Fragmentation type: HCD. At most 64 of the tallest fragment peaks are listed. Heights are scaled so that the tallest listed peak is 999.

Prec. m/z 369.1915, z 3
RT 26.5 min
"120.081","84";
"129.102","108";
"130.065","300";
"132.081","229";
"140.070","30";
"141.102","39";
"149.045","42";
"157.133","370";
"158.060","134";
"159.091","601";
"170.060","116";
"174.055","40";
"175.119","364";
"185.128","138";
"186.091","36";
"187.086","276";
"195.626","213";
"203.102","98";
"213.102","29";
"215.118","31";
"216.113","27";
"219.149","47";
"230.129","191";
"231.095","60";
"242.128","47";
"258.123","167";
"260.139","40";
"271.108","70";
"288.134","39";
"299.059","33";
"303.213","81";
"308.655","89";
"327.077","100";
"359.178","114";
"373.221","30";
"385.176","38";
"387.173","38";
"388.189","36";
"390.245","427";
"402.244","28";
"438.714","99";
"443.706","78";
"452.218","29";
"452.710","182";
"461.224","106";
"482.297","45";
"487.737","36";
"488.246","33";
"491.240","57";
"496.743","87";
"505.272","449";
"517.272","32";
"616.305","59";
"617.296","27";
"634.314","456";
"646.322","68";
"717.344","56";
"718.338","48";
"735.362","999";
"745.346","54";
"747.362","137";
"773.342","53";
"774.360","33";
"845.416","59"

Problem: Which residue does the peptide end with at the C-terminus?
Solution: Arginine, i.e. R.

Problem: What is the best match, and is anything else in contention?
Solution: IAWTEDSKR (very strong)

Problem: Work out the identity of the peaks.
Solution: 157.133 [a2+]; 159.091 [immonium W]; 175.119 [y1+]; 185.128 [b2+]; 195.626 [y3++]; 203.102 [int(TE-CO)]; 230.129 [int(AW-CO)]; 231.095 [int(TE)]; 258.123 [int(AW)]; 260.139 [int(WT-CO)]; 288.134 [int(WT)]; 303.213 [y2+]; 308.655 [y5-H2O++]; 359.178 [y6-H2O++]; 373.221 [y3-NH3+]; 390.245 [y3+]; 452.218 [y7-H2O++]; 452.710 [y7-NH3++]; 461.224 [y7++]; 487.737 [y8-H2O++]; 488.246 [y4-NH3+]; 496.743 [y8++]; 505.272 [y4+]; 616.305 [y5-H2O+]; 634.314 [y5+]; 717.344 [y6-H2O+]; 718.338 [y6-NH3+]; 735.362 [y6+]

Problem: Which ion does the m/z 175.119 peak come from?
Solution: Identity of m/z 175.119: y1+ - the last residue (R), charge 1+.

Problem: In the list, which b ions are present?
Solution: b2.